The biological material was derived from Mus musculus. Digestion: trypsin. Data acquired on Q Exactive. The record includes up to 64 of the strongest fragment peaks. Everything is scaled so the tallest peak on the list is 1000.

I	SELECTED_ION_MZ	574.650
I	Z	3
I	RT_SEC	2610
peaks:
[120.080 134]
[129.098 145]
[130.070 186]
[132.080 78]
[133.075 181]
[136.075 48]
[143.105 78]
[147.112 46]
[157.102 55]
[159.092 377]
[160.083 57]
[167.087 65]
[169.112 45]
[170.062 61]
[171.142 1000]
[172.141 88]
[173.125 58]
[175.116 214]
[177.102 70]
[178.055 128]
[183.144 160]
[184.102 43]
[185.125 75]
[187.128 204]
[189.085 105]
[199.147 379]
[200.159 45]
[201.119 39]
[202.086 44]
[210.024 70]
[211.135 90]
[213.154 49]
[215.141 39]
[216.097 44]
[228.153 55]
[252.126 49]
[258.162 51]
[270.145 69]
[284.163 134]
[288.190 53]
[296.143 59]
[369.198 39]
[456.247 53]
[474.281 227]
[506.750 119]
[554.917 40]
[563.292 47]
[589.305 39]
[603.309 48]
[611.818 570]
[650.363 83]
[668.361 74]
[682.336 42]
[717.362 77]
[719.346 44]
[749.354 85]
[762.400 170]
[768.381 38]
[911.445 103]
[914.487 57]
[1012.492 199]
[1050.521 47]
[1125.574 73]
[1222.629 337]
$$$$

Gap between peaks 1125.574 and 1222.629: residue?
They sit 97.055 apart, and that matches proline (P) (residue mass 97.053).

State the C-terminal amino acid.
Residue: arginine (R).

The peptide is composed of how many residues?
A total of 14 residues.

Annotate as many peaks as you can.
175.116 (y1 +R), 474.281 (y3 +WL), 589.305 (y4 +D), 717.362 (y5 +Q), 911.445 (y6 +H(+57.02)), 1012.492 (y7 +T), 506.750 (y7++), 1125.574 (y8 +I), 563.292 (y8++), 1222.629 (y9 +P), 611.818 (y9++), 668.361 (y10++ +L), 762.400 (y12++ +ST), 603.309 (y9-NH3++), 189.085 (int(ST)), 749.354 (int(PITH(+57.02)QD)), 159.092 (imm. W)

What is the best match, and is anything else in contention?
VVSTLPITH(+57.02)QDWLR, 90%

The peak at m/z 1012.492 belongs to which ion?
The ion y7 gives the peak at m/z 1012.492; it corresponds to the last 7 residues (THQDWLR), charge 1+.